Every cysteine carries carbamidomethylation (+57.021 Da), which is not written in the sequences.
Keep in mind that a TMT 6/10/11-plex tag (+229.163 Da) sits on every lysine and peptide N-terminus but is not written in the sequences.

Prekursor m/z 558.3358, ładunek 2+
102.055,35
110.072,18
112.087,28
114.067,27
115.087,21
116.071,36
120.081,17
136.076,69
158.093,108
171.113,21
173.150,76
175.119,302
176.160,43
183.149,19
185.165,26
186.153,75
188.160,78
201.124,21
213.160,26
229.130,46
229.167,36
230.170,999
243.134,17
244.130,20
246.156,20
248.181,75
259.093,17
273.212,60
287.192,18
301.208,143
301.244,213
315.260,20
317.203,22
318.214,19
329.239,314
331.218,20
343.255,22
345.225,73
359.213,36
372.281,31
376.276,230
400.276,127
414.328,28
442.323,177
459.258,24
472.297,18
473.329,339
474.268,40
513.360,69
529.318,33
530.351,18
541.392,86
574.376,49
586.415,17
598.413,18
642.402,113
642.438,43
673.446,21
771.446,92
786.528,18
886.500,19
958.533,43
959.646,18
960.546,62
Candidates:
1. AVLEEVAR [confident, 99%]
Formula: C46[13C]4H87N12[15N]O15 | Calculated monoisotopic mass: 1114.6549 Da | Error: +1.9 ppm | Intensity explained: 46% | Bonds covered: 7 of 7 | Order not shown by the fragments: none
Annotated peaks: 102.06 Imm-E, 112.09 Imm-R-NH3, 158.09 y1-NH3, 175.12 y1, 229.13 y2-NH3, 230.17 whole tag, 246.16 y2, 273.21 a1, 301.21 b1, 345.23 y3, 372.28 a2, 400.28 b2, 474.27 y4, 513.36 b3, 642.40 b4, 771.45 b5

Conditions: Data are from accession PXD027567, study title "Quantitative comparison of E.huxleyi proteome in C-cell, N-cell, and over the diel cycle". The specimen is from Emiliania huxleyi. Enzyme: trypsin. The measurements used Q Exactive HF as the mass spectrometer and HCD for fragmentation.